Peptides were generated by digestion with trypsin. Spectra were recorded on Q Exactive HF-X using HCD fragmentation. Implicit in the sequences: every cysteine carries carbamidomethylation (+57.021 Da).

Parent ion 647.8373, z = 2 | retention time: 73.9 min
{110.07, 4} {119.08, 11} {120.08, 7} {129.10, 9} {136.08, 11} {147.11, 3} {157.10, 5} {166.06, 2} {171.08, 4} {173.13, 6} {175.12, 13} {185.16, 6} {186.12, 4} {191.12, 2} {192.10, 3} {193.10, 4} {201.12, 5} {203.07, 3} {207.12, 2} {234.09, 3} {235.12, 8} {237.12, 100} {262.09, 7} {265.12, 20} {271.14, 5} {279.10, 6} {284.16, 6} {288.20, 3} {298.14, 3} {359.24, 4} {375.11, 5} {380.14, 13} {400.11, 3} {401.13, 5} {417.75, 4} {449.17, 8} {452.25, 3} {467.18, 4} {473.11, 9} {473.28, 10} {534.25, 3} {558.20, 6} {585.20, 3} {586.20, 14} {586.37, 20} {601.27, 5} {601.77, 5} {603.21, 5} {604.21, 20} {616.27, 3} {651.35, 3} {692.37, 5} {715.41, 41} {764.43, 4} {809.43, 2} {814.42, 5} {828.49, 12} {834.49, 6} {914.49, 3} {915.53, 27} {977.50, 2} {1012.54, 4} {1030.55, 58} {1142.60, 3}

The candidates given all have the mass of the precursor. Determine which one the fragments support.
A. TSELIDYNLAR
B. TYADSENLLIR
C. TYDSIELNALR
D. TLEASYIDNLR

(C)

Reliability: almost certain
Peak identities:
m/z 136.08: imm(Y)
m/z 173.13: int(SI-CO)
m/z 175.12: y1
m/z 201.12: int(SI)
m/z 203.07: int(DS)
m/z 237.12: a2
m/z 265.12: b2
m/z 279.10: int(YD)
m/z 288.20: y2
m/z 359.24: y3
m/z 380.14: b3
m/z 449.17: b4-H2O
m/z 467.18: b4
m/z 473.28: y4
m/z 586.37: y5
m/z 715.41: y6
m/z 828.49: y7
m/z 915.53: y8
m/z 1012.54: y9-H2O
m/z 1030.55: y9